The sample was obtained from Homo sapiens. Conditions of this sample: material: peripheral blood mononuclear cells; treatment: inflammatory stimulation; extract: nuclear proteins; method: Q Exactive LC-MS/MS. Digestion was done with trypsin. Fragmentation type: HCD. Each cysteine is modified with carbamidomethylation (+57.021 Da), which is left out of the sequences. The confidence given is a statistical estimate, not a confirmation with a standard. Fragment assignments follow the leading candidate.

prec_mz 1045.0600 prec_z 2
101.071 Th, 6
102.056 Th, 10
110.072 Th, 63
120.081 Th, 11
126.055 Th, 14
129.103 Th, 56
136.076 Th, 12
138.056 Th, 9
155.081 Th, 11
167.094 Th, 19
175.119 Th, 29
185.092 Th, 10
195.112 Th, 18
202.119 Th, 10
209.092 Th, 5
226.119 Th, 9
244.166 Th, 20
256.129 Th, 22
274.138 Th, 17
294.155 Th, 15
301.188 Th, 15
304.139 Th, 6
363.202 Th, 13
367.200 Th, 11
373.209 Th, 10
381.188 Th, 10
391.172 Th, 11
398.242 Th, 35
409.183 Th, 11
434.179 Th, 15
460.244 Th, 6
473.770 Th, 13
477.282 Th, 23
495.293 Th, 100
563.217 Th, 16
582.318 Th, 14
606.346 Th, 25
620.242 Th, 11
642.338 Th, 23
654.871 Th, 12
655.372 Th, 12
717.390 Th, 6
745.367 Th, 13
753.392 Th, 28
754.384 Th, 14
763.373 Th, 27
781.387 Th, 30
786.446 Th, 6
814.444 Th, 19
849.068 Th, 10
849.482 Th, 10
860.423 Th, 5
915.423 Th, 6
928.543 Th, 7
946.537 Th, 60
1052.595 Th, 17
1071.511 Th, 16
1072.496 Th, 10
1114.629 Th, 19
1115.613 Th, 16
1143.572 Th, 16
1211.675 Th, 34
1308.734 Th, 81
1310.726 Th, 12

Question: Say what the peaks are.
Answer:
- H immonium, 110.072
- y1-H2O, 129.103
- internal-PG, 155.081
- internal-SP, 185.092
- internal-PP, 195.112
- y2, 244.166
- b3-H2O, 256.129
- b3, 274.138
- y3, 301.188
- internal-PPPA, 363.202
- b4, 373.209
- y4, 398.242
- internal-SPSH, 409.183
- b5, 460.244
- y5, 495.293
- y6, 582.318
- y13^2+, 606.346
- y14^2+, 654.871
- y14^2+ isotope, 655.372
- a8, 753.392
- b8-H2O, 763.373
- b8, 781.387
- y9, 849.482
- b9-H2O, 860.423
- y10, 946.537
- y12, 1114.629
- b12, 1143.572
- y13, 1211.675
- y14, 1308.734

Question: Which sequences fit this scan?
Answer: {"SSVVSPSHPPPAPPLGSPPGPK": "almost certain, 99%"}

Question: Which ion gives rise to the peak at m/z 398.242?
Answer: The peak at m/z 398.242 is assigned to y4, which represents the last 4 residues (PGPK), charge 1+.

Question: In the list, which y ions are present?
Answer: y2, y3, y4, y5, y6, y9, y10, y12, y13 and y14.

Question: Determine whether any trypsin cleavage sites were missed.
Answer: The peptide contains none.